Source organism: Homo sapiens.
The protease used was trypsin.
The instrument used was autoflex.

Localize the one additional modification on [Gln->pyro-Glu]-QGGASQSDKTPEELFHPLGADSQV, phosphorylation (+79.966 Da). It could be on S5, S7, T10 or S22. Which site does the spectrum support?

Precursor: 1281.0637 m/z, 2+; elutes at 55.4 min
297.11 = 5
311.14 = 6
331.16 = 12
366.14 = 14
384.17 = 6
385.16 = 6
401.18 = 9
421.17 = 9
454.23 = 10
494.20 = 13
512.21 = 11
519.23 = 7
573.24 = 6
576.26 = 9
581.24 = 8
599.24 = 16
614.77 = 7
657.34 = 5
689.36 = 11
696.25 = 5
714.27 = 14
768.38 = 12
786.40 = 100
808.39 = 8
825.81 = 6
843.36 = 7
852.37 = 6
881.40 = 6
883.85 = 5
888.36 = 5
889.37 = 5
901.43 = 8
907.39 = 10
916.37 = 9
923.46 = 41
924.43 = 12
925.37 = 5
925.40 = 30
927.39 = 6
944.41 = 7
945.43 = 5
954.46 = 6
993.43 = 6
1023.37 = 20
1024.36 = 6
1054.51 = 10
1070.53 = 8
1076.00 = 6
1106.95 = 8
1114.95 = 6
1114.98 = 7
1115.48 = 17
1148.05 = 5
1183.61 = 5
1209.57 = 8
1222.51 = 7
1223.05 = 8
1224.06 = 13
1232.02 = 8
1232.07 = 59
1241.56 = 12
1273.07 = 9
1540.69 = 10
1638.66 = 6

Ion(s) b7 at 599.24, b8 at 714.27 and y16++ at 924.43: match for T10, no match for S7. The ions b7 at 599.24, b8 at 714.27 and y16++ at 924.43 fit T10 and not S5. Compatible with y8 at 786.40, y9 at 923.46 and b10 at 1023.37: T10. Not compatible: S22. [Gln->pyro-Glu]-QGGASQSDKT[Phospho]PEELFHPLGADSQV, modified at T10.

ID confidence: 98%
Matched peaks: 786.40 y8, 1232.07 prec-H3PO4++, 923.46 y9, 925.40 b10-H3PO4, 1023.37 b10, 1115.48 b21++ iso1, 599.24 b7, 714.27 b8, 366.14 b5-H2O, 494.20 b6-H2O, 768.38 y8-H2O, 924.43 y16++, 512.21 b6, 689.36 y7, 454.23 internal PLGAD, 1540.69 b15-H3PO4, 576.26 y6, 581.24 b7-H2O, 1070.53 y10, 1114.98 b21++, 1222.51 b23++, 519.23 y5, 1638.66 b15, 993.43 b18++, 1183.61 y11, 696.25 b8-H2O, 297.11 b4, 1148.05 y22-H3PO4++, 888.36 b16++